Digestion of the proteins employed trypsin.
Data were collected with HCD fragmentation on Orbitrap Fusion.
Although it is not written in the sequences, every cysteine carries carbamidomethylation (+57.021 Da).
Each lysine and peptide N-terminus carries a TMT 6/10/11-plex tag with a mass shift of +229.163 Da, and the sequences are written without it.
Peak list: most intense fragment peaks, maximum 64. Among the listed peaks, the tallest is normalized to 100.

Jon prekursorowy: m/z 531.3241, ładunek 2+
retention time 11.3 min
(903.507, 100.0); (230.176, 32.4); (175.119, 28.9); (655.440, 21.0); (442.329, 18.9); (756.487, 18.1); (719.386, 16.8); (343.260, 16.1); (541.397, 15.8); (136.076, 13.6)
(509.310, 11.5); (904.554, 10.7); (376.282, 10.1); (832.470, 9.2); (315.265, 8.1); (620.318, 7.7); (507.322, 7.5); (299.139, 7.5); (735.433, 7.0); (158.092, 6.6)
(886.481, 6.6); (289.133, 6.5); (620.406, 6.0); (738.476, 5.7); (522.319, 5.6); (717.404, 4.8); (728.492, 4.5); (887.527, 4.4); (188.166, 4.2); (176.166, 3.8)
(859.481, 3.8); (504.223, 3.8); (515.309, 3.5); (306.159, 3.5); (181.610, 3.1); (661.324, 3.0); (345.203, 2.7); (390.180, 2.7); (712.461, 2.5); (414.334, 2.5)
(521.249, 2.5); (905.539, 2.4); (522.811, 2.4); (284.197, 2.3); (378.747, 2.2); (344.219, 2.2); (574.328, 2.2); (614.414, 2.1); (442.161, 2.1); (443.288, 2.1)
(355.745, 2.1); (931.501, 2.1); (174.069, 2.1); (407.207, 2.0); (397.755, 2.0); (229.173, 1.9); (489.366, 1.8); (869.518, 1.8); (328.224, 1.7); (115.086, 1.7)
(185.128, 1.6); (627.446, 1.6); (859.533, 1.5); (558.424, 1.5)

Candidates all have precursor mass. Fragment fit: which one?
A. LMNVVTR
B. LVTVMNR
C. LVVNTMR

(C)

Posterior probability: 0.99
Peaks accounted for: 175.119 (y1), 655.440 (b4), 442.329 (b2), 756.487 (b5), 719.386 (y6), 343.260 (b1), 541.397 (b3), 315.265 (a1), 620.318 (y5), 158.092 (y1-NH3), 289.133 (y2-NH3), 738.476 (b5-H2O), 522.319 (precursor-H2O²⁺), 728.492 (a5), 887.527 (b6), 504.223 (y4-NH3), 306.159 (y2), 390.180 (y3-NH3), 414.334 (a2), 521.249 (y4), 522.811 (precursor-NH3²⁺), 407.207 (y3), 869.518 (b6-H2O), 859.533 (a6)